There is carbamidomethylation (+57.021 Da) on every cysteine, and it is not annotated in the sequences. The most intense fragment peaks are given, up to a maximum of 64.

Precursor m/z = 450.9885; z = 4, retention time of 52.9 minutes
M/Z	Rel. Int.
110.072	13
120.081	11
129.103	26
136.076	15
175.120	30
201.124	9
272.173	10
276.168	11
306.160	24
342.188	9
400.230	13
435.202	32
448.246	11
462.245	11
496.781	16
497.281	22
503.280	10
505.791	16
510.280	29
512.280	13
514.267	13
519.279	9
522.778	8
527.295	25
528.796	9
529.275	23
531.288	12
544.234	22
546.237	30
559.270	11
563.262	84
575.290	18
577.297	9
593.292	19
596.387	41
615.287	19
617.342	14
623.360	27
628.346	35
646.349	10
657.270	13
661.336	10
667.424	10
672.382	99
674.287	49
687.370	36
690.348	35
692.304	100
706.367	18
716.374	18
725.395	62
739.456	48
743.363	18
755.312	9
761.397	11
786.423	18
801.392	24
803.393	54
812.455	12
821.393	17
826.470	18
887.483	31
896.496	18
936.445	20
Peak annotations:
m/z 175.120: y1
m/z 306.160: y2
m/z 435.202: y3
m/z 563.262: y4
m/z 692.304: y5
m/z 801.392: y14 2+
m/z 739.456: b7
m/z 505.791: b10 2+
m/z 546.237: y4-NH3
m/z 674.287: y5-H2O
m/z 623.360: b6-NH3
m/z 496.781: b10-H2O 2+
Top candidate: KANKPTVPSSVEQEMR
Posterior probability: 99%
Modifications: none
Calculated monoisotopic mass: 1799.9200 Da
Cleavages seen: 8 of 15

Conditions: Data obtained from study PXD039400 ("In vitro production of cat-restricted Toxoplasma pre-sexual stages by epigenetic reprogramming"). Species in the dataset: Homo sapiens and Toxoplasma gondii RH. Digestion: trypsin. The instrument used was Q Exactive HF.